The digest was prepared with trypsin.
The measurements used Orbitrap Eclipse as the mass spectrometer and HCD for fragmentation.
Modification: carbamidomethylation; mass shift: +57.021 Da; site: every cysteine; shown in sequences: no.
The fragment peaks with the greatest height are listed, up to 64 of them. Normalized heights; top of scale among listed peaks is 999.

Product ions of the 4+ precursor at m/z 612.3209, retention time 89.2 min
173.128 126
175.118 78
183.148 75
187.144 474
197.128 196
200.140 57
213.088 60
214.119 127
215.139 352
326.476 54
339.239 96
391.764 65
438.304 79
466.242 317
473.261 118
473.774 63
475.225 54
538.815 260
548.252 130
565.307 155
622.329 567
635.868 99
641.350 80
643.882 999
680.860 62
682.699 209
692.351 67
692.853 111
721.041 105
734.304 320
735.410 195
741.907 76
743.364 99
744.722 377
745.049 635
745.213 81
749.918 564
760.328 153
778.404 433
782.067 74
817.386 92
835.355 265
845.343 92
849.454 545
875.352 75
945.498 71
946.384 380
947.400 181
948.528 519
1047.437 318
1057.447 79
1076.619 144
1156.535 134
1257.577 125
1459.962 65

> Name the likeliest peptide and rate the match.
LTADFREDPDPLKVNLGVGAYR - very strong, 99%

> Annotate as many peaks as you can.
- y1, 175.118
- a2, 187.144
- b2-18, 197.128
- DP internal, 213.088
- VN internal, 214.119
- b2, 215.139
- PLK internal, 339.239
- PLKV internal, 438.304
- y4, 466.242
- y10^2, 538.815
- y5, 565.307
- y6, 622.329
- y12^2, 643.882
- y18^3, 682.699
- y19^3, 721.041
- y7, 735.410
- y20^3, 744.722
- y14^2, 749.918
- y21^3, 778.404
- y8, 849.454
- y9, 948.528
- y10, 1076.619
- b11, 1257.577